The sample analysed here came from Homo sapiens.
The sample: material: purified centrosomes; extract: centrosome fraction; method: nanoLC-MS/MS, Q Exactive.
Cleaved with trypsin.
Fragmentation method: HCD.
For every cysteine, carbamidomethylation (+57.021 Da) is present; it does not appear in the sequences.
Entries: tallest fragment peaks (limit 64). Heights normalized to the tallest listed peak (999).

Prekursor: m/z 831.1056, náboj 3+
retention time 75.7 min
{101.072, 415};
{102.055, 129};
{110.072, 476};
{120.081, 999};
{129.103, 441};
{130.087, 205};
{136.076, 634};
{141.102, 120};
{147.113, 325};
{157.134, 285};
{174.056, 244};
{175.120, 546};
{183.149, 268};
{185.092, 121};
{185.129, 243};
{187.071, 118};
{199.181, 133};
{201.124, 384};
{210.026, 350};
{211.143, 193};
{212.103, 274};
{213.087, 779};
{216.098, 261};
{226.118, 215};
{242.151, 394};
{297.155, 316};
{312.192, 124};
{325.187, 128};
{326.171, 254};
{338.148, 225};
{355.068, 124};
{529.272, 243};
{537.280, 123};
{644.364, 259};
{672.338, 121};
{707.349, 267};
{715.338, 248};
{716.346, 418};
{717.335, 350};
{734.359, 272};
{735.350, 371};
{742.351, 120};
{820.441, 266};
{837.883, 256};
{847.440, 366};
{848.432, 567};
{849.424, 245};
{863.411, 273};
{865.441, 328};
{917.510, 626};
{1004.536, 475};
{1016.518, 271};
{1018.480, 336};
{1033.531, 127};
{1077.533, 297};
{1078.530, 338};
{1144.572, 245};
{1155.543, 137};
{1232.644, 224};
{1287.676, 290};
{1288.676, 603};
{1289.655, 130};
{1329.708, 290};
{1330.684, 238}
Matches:
#1 QSLAQSHLPAQPDISPNIFEAVK selected as M+1 | 90%
Calculated mass: 2489.2914 Da; Explained intensity: 45%; Backbone bonds with an ion: 9 of 22; Source protein: Citron Rho-interacting kinase (CIT, O14578); Protein positions: 1664-1686; Organism: Homo sapiens; Measured neutral mass: 2490.295 Da (M+1 peak); Order taken from the database: Q1-S2, L3-L8, P9-A10, D13-I14, N17-V22
Fragment annotation:
120.081 immonium F
917.510 y8
848.432 b8-NH3
110.072 immonium H
1004.536 y9
129.103 y1-H2O
101.072 a1
735.350 b7-NH3
847.440 b8-H2O
1078.530 b20-H2O^2
865.441 b8
147.113 y1
297.155 internal PAQ
1329.708 y12
734.359 b7-H2O
1016.518 b10-NH3
820.441 y7
216.098 b2
326.171 internal PDI
1144.572 b11-NH3
1232.644 y11
130.087 y1-NH3
102.055 immonium E
325.187 internal PNI
1033.531 b10